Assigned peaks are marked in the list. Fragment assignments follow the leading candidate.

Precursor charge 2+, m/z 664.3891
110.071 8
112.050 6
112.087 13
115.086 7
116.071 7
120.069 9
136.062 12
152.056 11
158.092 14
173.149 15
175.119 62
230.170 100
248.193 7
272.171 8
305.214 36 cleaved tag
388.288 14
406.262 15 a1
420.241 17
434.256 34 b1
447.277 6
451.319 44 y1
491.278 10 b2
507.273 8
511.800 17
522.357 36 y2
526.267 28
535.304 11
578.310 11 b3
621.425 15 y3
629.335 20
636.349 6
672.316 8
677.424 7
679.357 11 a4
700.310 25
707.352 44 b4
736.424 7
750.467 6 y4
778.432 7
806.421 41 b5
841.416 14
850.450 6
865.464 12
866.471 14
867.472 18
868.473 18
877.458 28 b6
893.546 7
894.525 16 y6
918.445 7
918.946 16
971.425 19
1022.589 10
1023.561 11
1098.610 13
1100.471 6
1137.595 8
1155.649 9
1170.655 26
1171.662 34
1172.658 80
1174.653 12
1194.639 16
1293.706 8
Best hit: (+304.21)-EGSEVAK(+304.21) (prob. 0.99)
Modifications: a TMTpro tag on the N-terminus and a TMTpro tag on K7
Theoretical neutral mass: 1326.7640 Da
Precursor error: -0.3 ppm
Share of listed intensity explained: 30%
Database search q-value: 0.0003
Protein match: Vacuolar protein sorting-associated protein 53 homolog (VPS53, Q5VIR6)
Location: 537-543
Neutral mass: 1326.764 Da
Residues the ladder does not order: none

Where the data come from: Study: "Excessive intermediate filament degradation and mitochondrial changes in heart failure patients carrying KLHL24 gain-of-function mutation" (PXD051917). The sample was obtained from Homo sapiens. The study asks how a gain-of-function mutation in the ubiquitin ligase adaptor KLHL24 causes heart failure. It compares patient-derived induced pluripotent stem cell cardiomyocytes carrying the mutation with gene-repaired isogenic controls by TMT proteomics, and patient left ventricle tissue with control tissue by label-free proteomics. Enzymatic digestion was performed using trypsin. Fragmentation by HCD; spectra measured on Orbitrap Exploris 480.